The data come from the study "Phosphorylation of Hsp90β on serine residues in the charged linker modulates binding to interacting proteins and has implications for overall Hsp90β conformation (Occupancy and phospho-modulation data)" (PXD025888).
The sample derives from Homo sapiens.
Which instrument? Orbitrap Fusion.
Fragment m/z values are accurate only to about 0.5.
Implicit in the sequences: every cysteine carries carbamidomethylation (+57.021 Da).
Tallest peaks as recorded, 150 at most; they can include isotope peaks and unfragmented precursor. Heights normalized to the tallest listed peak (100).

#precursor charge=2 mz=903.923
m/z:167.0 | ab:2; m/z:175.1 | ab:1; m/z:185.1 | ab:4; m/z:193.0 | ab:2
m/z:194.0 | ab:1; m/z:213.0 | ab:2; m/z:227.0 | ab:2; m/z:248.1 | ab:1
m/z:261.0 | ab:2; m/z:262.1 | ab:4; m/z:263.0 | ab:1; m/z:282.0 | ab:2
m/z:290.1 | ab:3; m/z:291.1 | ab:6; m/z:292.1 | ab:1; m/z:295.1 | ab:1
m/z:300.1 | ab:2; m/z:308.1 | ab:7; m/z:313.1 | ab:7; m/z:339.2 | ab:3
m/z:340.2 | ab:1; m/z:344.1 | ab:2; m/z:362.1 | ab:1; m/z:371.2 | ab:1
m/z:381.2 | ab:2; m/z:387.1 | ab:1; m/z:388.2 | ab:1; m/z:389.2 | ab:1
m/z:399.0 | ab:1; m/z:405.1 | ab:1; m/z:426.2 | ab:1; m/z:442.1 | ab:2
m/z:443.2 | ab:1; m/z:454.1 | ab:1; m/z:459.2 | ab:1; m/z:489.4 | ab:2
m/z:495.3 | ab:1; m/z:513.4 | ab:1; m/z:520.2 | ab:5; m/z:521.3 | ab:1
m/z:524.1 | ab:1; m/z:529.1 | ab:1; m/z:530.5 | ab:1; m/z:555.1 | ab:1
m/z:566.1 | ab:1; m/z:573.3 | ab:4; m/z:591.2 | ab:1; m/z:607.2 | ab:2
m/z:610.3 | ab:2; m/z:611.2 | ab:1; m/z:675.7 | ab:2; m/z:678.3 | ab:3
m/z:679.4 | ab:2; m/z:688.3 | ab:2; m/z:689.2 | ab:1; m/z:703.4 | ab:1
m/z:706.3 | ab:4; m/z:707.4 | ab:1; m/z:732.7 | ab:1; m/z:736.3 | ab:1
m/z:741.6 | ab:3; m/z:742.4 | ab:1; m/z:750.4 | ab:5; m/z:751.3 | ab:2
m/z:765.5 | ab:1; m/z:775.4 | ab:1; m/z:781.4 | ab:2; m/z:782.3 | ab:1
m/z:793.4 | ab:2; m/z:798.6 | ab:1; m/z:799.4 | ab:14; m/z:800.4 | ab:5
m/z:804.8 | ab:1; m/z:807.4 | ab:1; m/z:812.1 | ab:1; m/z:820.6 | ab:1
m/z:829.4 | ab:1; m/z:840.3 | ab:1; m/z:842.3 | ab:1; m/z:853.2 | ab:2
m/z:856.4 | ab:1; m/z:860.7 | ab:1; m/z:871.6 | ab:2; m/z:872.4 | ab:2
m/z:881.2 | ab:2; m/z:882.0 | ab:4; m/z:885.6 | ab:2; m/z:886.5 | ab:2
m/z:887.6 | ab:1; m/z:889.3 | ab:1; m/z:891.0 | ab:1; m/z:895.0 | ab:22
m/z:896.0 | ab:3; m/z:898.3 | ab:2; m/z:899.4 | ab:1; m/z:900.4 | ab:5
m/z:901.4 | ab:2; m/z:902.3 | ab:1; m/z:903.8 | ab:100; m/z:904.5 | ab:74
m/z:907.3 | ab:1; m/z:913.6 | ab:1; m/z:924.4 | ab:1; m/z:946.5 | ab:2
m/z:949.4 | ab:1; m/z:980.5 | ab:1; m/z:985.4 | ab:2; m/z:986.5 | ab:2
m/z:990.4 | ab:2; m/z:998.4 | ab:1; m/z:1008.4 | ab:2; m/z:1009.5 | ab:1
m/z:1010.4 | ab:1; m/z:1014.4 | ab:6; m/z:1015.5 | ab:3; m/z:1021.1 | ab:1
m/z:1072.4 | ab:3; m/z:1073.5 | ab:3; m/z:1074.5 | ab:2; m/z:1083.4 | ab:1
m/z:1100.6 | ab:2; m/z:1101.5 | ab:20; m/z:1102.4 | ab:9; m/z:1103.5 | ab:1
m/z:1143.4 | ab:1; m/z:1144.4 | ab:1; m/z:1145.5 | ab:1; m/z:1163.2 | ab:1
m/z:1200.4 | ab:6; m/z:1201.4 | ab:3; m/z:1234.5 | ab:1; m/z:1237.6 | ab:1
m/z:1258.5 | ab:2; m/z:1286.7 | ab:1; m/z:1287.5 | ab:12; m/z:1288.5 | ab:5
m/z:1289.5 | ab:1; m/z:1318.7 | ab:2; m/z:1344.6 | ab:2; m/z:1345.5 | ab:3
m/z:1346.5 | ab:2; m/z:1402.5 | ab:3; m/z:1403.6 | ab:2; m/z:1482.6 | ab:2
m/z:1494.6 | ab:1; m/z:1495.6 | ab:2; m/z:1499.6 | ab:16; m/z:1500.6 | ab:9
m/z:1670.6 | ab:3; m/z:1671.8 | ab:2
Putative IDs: {"K[Label:13C(6)15N(2)]GNPDSVSNTPEMEQR[Label:13C(6)15N(4)]": 0.99}
Mods: a heavy SILAC label on K1 and a heavy SILAC label on R16
Formula: C59[13C]12H117N17[15N]6O29S
Calculated mass: 1805.8333 Da
Explained intensity: 40%
Bond coverage: 13 of 15
Species: Homo sapiens
Measured neutral mass: 1805.831 Da
Residues the ladder does not order: G2-N3, P11-E12
Peak assignments:
  185.1 y1
  290.1 b3-H2O
  291.1 b3-NH3
  308.1 b3
  313.1 y2
  387.1 b4-H2O
  405.1 b4
  442.1 y3
  520.2 b5
  521.3 b5 iso1
  573.3 y4
  607.2 b6
  678.3 a7
  688.3 b7-H2O
  706.3 b7
  707.4 b7 iso1
  750.4 y13(2+)
  775.4 b8-H2O
  781.4 y6-H2O
  793.4 b8
  799.4 y6
  800.4 y6 iso1
  889.3 b9-H2O
  895.0 precursor-H2O(2+)
  900.4 y7
  901.4 y7 iso1
  990.4 b10-H2O
  1008.4 b10
  1009.5 b10 iso1
  1014.4 y8
  1015.5 y8 iso1
  1083.4 y9-H2O
  1101.5 y9
  1102.4 y9 iso1
  1200.4 y10
  1201.4 y10 iso1
  1234.5 b12
  1287.5 y11
  1288.5 y11 iso1
  1402.5 y12
  1403.6 y12 iso1
  1482.6 y13-NH3
  1494.6 b14
  1499.6 y13
  1500.6 y13 iso1
  1670.6 y15
  1671.8 y15 iso1